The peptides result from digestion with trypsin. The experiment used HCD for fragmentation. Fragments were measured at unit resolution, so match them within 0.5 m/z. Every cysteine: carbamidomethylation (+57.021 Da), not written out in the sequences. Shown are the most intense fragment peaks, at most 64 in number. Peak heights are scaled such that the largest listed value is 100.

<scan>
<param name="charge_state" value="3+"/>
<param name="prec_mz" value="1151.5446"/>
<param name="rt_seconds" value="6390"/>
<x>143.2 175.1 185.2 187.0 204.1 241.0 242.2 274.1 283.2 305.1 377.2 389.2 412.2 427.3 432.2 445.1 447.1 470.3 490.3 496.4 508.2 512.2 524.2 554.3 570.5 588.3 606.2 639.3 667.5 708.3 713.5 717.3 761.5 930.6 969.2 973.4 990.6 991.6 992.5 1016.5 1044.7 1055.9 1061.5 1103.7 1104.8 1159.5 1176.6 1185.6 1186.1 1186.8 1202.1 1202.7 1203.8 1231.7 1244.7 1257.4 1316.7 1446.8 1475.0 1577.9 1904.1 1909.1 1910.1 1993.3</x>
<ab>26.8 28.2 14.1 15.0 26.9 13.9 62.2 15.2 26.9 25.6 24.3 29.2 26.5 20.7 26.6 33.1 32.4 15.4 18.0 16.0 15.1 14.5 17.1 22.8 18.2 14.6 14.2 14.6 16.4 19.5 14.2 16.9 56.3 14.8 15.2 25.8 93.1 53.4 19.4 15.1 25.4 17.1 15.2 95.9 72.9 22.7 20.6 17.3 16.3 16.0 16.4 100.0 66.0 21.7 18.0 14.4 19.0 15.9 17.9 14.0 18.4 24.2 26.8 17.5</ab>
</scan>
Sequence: (carb)-VVFTDCPGQEAALLTDDDFIVLNDETVQER
Reliability: 35%
Labelled peaks: 1202.7 -> y10+, 1103.7 -> y9+, 990.6 -> y8+, 1104.8 -> y9+ isotope, 242.2 -> b2+, 761.5 -> y6+, 991.6 -> y8+ isotope, 389.2 -> b3+, 175.1 -> y1+, 1910.1 -> y16+ isotope, 143.2 -> b1+, 432.2 -> y3+, 973.4 -> y8-NH3+, 1909.1 -> y16+, 1159.5 -> b10-NH3+, 1176.6 -> b10+, 490.3 -> b4+, 1185.6 -> y10-NH3+, 1577.9 -> y13+